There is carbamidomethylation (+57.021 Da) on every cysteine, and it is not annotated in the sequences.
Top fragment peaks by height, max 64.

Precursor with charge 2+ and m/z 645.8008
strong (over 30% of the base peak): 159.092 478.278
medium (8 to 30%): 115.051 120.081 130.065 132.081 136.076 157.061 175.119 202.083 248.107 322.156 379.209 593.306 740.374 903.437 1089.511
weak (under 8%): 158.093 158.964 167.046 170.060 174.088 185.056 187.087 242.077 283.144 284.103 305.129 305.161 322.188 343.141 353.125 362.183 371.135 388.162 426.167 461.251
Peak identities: 120.08 F immonium; 136.08 Y immonium; 158.09 y1-NH3; 159.09 W immonium; 174.09 a2; 175.12 y1; 185.06 b2-NH3; 202.08 b2; 305.16 y2-NH3; 322.19 y2; 362.18 y3-NH3; 371.14 b3-NH3; 379.21 y3; 388.16 b3; 426.17 internal YFD; 461.25 y4-NH3; 478.28 y4; 593.31 y5; 740.37 y6; 903.44 y7; 1089.51 y8
Putative IDs:
#1 SNWYFDVGFR | 99%
PTMs: none
Theoretical neutral mass: 1289.5829 Da
Precursor error: +3.2 ppm
Precursor neutral mass: 1289.587 Da
Residues whose order the peaks leave open: S1-N2

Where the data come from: The protease here was trypsin. Recorded on Q Exactive.